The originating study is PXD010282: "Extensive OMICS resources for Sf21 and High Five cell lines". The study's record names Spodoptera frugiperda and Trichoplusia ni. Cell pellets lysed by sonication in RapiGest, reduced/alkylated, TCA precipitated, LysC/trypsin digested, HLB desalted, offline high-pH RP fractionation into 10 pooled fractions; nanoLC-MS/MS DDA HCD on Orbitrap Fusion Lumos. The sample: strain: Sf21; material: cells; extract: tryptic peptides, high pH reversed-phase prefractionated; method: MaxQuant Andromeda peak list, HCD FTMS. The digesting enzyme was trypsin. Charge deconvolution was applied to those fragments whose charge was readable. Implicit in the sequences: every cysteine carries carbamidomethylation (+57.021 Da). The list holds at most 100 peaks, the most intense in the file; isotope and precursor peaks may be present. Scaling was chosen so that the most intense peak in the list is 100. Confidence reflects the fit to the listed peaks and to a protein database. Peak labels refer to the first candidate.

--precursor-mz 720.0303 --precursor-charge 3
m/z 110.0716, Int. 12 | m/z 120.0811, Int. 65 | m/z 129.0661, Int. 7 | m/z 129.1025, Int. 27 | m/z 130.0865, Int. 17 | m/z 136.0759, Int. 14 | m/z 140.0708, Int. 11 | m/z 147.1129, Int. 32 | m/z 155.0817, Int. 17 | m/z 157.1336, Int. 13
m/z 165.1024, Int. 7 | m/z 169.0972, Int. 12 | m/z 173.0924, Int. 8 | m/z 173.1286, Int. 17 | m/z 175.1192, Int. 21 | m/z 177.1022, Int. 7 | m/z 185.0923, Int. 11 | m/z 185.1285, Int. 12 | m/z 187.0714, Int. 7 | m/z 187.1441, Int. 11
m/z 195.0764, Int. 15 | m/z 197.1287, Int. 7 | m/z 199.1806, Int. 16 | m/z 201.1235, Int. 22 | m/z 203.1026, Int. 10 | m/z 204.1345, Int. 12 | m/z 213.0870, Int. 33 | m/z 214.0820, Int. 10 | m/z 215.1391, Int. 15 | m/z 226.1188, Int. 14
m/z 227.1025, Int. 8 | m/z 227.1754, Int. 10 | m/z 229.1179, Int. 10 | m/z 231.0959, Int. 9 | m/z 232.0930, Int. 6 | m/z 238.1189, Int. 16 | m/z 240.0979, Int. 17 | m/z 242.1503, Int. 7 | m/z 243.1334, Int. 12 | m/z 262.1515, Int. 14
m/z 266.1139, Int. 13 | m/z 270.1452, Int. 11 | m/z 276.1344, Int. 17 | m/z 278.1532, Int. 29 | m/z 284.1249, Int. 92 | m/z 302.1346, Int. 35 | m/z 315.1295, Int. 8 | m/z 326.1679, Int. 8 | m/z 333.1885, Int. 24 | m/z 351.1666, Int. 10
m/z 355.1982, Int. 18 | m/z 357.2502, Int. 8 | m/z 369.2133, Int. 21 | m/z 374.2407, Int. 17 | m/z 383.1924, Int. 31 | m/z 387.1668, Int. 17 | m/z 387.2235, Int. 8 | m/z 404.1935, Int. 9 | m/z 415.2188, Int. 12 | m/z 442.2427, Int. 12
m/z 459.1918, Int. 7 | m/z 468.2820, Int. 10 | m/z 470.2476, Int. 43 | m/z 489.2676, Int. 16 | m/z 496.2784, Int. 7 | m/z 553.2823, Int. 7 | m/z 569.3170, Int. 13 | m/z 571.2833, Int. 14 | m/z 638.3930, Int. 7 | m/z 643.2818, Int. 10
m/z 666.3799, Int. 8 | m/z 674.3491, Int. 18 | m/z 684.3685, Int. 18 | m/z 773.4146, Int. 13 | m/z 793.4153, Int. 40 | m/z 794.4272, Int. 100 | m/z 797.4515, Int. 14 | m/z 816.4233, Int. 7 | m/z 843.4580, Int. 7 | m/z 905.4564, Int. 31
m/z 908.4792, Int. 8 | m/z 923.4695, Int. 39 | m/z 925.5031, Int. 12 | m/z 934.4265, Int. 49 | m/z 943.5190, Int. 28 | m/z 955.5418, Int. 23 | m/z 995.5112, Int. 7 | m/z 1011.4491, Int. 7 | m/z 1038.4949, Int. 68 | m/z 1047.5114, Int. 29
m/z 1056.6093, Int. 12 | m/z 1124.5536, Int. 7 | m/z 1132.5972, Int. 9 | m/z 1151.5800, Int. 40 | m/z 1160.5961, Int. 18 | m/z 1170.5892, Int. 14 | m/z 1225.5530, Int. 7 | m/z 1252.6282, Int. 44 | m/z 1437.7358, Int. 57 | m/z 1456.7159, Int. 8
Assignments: 175.1192: y1, 262.1515: y2, 333.1885: y3, 470.2476: y4, 569.3170: y5, 794.4272: y7, 923.4695: y8, 1038.4949: y9, 1151.5800: y10, 1252.6282: y11, 1456.7159: y13, 231.0959: b2, 302.1346: b3, 415.2188: b4, 905.4564: y8-18, 213.0870: b2-18, 284.1249: b3-18, 203.1026: a2, 387.2235: a4, 214.0820: SSG-18 internal, 232.0930: SSG internal, 110.0716: imm(H), 120.0811: imm(F)
Peptide call: ETALLSSGFTLDEPQVHASR
Conf.: 0.99
Calculated monoisotopic mass: 2157.0702 Da | Explained intensity: 40% | Termini: one end was not made by the enzyme